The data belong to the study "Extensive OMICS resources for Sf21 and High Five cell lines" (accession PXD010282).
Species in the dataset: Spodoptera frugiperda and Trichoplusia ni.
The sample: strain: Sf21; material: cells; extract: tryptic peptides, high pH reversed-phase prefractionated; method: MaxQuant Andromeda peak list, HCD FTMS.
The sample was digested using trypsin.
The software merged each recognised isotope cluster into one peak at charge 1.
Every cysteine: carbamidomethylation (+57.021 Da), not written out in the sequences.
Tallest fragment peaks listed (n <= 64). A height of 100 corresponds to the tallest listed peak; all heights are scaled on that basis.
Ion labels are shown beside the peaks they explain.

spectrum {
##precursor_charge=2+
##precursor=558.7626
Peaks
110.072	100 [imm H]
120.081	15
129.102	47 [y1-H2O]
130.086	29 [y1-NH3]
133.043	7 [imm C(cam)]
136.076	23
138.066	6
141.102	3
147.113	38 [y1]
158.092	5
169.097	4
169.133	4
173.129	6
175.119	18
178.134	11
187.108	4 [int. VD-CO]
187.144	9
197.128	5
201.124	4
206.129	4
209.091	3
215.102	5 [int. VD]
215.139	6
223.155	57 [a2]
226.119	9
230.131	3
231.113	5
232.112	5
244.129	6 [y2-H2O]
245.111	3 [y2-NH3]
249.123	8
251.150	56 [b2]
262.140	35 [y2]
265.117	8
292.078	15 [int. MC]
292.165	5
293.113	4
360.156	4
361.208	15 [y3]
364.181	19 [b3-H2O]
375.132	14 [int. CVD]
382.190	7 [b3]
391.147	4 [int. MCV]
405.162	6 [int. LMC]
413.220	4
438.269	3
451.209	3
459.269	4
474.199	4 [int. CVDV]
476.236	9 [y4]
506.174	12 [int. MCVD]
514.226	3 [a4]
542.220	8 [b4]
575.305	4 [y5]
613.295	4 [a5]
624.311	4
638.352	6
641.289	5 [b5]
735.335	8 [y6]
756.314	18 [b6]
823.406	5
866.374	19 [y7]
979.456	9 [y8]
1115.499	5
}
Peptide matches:
1. HLMCVDVDK, probability 99%
Theoretical neutral mass: 1115.5104 Da | Precursor mass error: +0.3 ppm | Matched intensity: 73% | Backbone bonds with an ion: 8 of 8 | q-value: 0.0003 | Residues whose order the peaks leave open: none